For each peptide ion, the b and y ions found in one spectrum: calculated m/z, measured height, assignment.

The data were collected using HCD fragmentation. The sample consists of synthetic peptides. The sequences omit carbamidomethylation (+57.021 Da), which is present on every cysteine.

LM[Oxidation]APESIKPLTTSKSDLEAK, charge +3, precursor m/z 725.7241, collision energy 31
147.113   1100 y1
218.150   3000 y2
261.127   9999 b2
332.164   4499 b3
347.193   500 y3
439.235   200 y8^2
460.277   1400 y4
489.759   300 y9^2
540.283   400 y10^2
558.259   200 b5
575.304   400 y5
645.351   1800 y12^2
662.336   1300 y6
693.371   200 b13^2
709.398   1400 y13^2
758.375   300 b7
765.940   300 y14^2
790.430   500 y7
809.457   1400 y15^2
858.448   300 b16^2
873.978   800 y16^2
877.463   900 y8
922.504   7900 y17^2
958.023   6201 y18^2
978.510   900 y9
979.511   500 b18^2
1031.540   400 y19^2
1079.558   900 y10
1192.642   300 y11
1289.695   5400 y12
1385.734   200 b13
1417.790   700 y13
1530.874   100 y14
1617.906   100 y15

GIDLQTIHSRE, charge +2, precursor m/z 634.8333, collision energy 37
286.140   2099 b3
321.172   1400 y5^2
391.194   500 y3
483.256   800 b9^2
492.267   400 y8^2
528.253   900 y4
641.337   9999 y5
742.384   1200 y6
870.443   500 y7
965.505   600 b9
983.527   3300 y8

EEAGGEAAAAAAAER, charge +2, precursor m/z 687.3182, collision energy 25
175.119   700 y1
259.092   2900 b2
304.162   700 y2
330.130   1200 b3
375.199   1700 y3
387.151   400 b4
444.173   700 b5
446.236   2700 y4
517.273   3999 y5
522.757   200 y12^2
558.276   1899 y13^2
573.215   1300 b6
588.310   6201 y6
622.797   200 y14^2
644.252   1300 b7
659.347   9398 y7
715.289   1200 b8
730.384   9701 y8
786.326   800 b9
801.421   9999 y9
857.364   500 b10
928.401   300 b11
930.464   2400 y10
987.485   2800 y11
999.438   200 b12
1044.507   4899 y12
1115.544   3601 y13

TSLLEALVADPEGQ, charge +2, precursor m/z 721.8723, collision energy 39
147.076   3200 y1
189.087   800 b2
204.098   3798 y2
302.171   1899 b3
333.140   700 y3
415.255   700 b4
430.193   9999 y4
544.298   400 b5
545.220   1300 y5
615.335   1400 b6
715.326   100 y7
728.419   400 b7

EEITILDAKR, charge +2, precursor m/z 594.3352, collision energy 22
175.119   1000 y1
259.092   6498 b2
372.177   2500 b3
374.251   1500 y3
408.751   1999 y7^2
465.293   7001 y8^2
473.224   1999 b4
489.278   3999 y4
529.814   1500 y9^2
586.308   1500 b5
602.362   9999 y5
715.446   3501 y6
816.494   7001 y7
929.578   2500 y8

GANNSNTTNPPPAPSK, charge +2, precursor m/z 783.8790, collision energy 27
129.066   100 b2
147.113   300 y1
234.145   200 y2
243.109   200 b3
331.198   3798 y3
357.152   400 b4
402.235   300 y4
444.184   400 b5
499.287   1000 y5
558.227   100 b6
596.340   1999 y6
659.274   200 b7
662.828   100 y13^2
693.393   9999 y7
719.850   300 y14^2
760.322   200 b8
807.436   1400 y8
874.365   1100 b9
908.484   1100 y9
971.418   300 b10
1009.531   1200 y10
1068.470   200 b11
1123.574   1100 y11
1210.606   1000 y12
1236.560   700 b13
1324.649   300 y13

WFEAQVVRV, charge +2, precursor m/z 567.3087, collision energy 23
274.187   1277 y2
334.155   3403 b2
373.256   1064 y3
463.198   1489 b3
472.324   1383 y4
474.269   213 y8^2
508.769   1277 b8^2
534.235   532 b4
600.383   1915 y5
662.293   425 b5
671.420   3618 y6
761.362   425 b6
800.462   9999 y7
860.430   319 b7
947.531   2658 y8

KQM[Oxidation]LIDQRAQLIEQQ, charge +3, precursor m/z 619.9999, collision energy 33
147.076   9999 y1
257.161   600 b2
275.135   1100 y2
404.196   400 b3
515.279   400 b8^2
517.280   500 b4
550.798   700 b9^2
614.827   5698 b10^2
630.364   600 b5
671.369   7797 b11^2
727.911   3300 b12^2
745.391   1100 b6
792.432   3000 b13^2
856.462   700 b14^2

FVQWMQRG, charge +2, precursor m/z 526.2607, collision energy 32
232.140   900 y2
246.123   400 y4^2
247.144   2800 b2
360.199   2400 y3
375.203   1500 b3
403.192   500 y6^2
491.239   4099 y4
677.319   8998 y5
805.377   9999 y6
904.446   800 y7